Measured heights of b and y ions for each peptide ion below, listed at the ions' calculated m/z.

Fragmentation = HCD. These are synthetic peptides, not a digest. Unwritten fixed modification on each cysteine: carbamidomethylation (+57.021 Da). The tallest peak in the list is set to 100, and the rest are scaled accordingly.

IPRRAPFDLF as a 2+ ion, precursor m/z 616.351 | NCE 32
166.086=7% (y1)
279.170=3% (y2)
367.245=1% (b3)
419.756=1% (b7^2)
477.269=100% (b8^2)
511.283=2% (y8^2)
523.346=2% (b4)
533.811=4% (b9^2)
559.809=6% (y9^2)
594.383=1% (b5)
638.318=2% (y5)
865.457=2% (y7)

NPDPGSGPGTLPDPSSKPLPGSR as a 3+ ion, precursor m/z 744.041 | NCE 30
175.119=2% (y1)
212.103=33% (b2)
327.130=13% (b3)
377.732=2% (y7^2)
416.225=9% (y4)
421.248=2% (y8^2)
424.183=2% (b4)
464.764=2% (y9^2)
481.204=1% (b5)
513.291=100% (y10^2)
529.309=2% (y5)
568.236=3% (b6)
619.330=22% (y12^2)
625.258=4% (b7)
626.362=41% (y6)
675.872=7% (y13^2)
726.396=3% (y14^2)
754.457=3% (y7)
754.907=2% (y15^2)
803.433=20% (y16^2)
831.944=15% (y17^2)
841.489=4% (y8)
875.460=5% (y18^2)
903.971=6% (y19^2)
928.521=3% (y9)
952.497=60% (y20^2)
993.464=6% (b11)
1010.011=5% (y21^2)
1025.574=26% (y10)
1140.601=2% (y11)
1205.543=8% (b13)
1237.654=16% (y12)

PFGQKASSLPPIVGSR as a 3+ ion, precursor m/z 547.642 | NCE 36
175.119=7% (y1)
245.128=8% (b2)
302.150=5% (b3)
314.692=24% (y6^2)
319.172=12% (y3)
363.219=49% (y7^2)
418.241=27% (y4)
430.208=10% (b4)
531.325=16% (y5)
558.303=4% (b5)
612.343=1% (b12^2)
628.378=100% (y6)
716.373=3% (b7)
725.430=54% (y7)
803.405=5% (b8)
838.515=2% (y8)
916.489=9% (b9)
1012.579=5% (y10)
1083.616=2% (y11)

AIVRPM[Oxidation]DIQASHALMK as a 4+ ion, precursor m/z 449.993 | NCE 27
147.113=10% (y1)
185.128=18% (b2)
278.153=5% (y2)
300.170=4% (y5^2)
343.686=4% (y6^2)
379.205=4% (y7^2)
391.237=2% (y3)
443.234=3% (y8^2)
453.225=1% (y12^3)
462.274=6% (y4)
499.776=7% (y9^2)
505.259=9% (y13^3)
538.281=100% (y14^3)
557.290=2% (y10^2)
575.976=9% (y15^3)
599.333=8% (y5)
668.346=17% (b12^2)
679.334=4% (y12^2)
686.365=14% (y6)
757.403=27% (y7)
799.413=1% (b7)
806.919=1% (y14^2)
885.461=11% (y8)

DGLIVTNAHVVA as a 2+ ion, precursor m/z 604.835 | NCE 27
173.056=4% (b2)
189.123=7% (y2)
286.140=100% (b3)
399.224=54% (b4)
425.251=9% (y4)
461.243=5% (b9^2)
462.269=4% (y9^2)
496.288=6% (y5)
498.292=19% (b5)
510.777=10% (b10^2)
518.811=3% (y10^2)
547.322=2% (y11^2)
560.311=9% (b11^2)
599.340=5% (b6)
610.331=12% (y6)
711.378=56% (y7)
810.447=97% (y8)
921.479=4% (b9)
923.531=36% (y9)
1020.547=6% (b10)

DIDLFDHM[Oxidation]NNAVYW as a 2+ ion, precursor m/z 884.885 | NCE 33
205.097=78% (y1)
229.118=20% (b2)
344.145=33% (b3)
368.160=100% (y2)
457.229=9% (b4)
559.235=1% (b9^2)
604.298=3% (b5)
616.256=15% (b10^2)
651.775=26% (b11^2)
719.325=2% (b6)
856.384=10% (b7)
1003.419=12% (b8)
1117.462=5% (b9)
1231.505=10% (b10)
1302.542=26% (b11)
1401.610=15% (b12)
1564.674=1% (b13)

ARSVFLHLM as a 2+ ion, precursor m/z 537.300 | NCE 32
150.058=4% (y1)
263.142=11% (y2)
400.201=9% (y3)
406.232=85% (b7^2)
414.246=2% (b4)
462.774=15% (b8^2)
513.285=1% (y4)
561.314=12% (b5)
674.398=100% (b6)
811.457=25% (b7)
846.454=1% (y7)

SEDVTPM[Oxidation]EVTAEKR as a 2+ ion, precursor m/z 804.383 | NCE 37
175.119=19% (y1)
217.082=32% (b2)
303.214=24% (y2)
332.109=100% (b3)
431.177=8% (b4)
432.257=4% (y3)
490.247=4% (y8^2)
503.294=8% (y4)
532.225=8% (b5)
538.774=31% (y9^2)
589.298=4% (y10^2)
604.341=23% (y5)
703.410=20% (y6)
832.452=24% (y7)
979.488=5% (y8)
1076.541=34% (y9)
1177.588=7% (y10)
1391.683=1% (y12)

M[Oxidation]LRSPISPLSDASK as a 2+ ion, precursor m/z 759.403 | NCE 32
147.113=50% (y1)
234.145=83% (y2)
261.127=6% (b2)
305.182=61% (y3)
401.218=6% (b7^2)
417.228=11% (b3)
420.209=28% (y4)
449.744=22% (b8^2)
504.260=6% (b4)
506.286=6% (b9^2)
507.241=44% (y5)
607.316=11% (b11^2)
642.834=6% (b12^2)
714.397=83% (b6)
717.378=50% (y7)
801.429=100% (b7)
804.410=33% (y8)
1011.566=22% (b9)
1014.547=17% (y10)
1098.598=11% (b10)
1101.579=11% (y11)
1213.625=56% (b11)
1284.662=22% (b12)
1371.694=17% (b13)

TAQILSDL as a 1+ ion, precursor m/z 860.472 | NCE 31
132.102=1% (y1)
173.092=11% (b2)
247.129=4% (y2)
301.151=100% (b3)
334.161=6% (y3)
414.235=59% (b4)
447.245=5% (y4)
527.319=15% (b5)
560.329=4% (y5)
614.351=4% (b6)
688.388=2% (y6)
729.378=2% (b7)

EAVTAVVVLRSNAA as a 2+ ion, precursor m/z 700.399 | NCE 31
161.092=2% (y2)
201.087=45% (b2)
300.155=21% (b3)
401.203=9% (b4)
472.240=28% (b5)
518.268=28% (y5)
571.309=19% (b6)
631.352=42% (y6)
670.377=7% (b7)
730.421=62% (y7)
829.489=100% (y8)
928.557=80% (y9)
999.595=36% (y10)
1038.631=6% (b10)
1100.642=55% (y11)
1199.711=3% (y12)

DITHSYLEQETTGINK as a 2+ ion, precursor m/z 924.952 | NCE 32
147.113=20% (y1)
229.118=21% (b2)
261.156=100% (y2)
330.166=8% (b3)
374.240=13% (y3)
431.261=43% (y4)
467.225=43% (b4)
480.227=3% (b8^2)
532.309=37% (y5)
544.256=4% (b9^2)
554.257=61% (b5)
608.778=7% (b10^2)
633.357=35% (y6)
659.302=4% (b11^2)
717.320=27% (b6)
760.373=51% (y13^2)
762.399=17% (y7)
810.897=32% (y14^2)
830.404=36% (b7)
867.439=7% (y15^2)
890.458=19% (y8)
959.447=33% (b8)
1019.500=30% (y9)
1087.505=18% (b9)
1132.584=38% (y10)
1216.548=22% (b10)
1295.648=39% (y11)
1317.596=8% (b11)
1382.680=64% (y12)
1418.643=5% (b12)
1475.665=14% (b13)
1519.739=11% (y13)
1588.749=10% (b14)
1620.786=3% (y14)

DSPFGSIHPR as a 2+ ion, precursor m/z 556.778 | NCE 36
175.119=9% (y1)
203.066=4% (b2)
272.172=34% (y2)
333.688=6% (y6^2)
407.222=8% (y7^2)
409.231=17% (y3)
455.748=28% (y8^2)
522.315=10% (y4)
609.347=17% (y5)
666.368=100% (y6)
813.437=72% (y7)
910.489=25% (y8)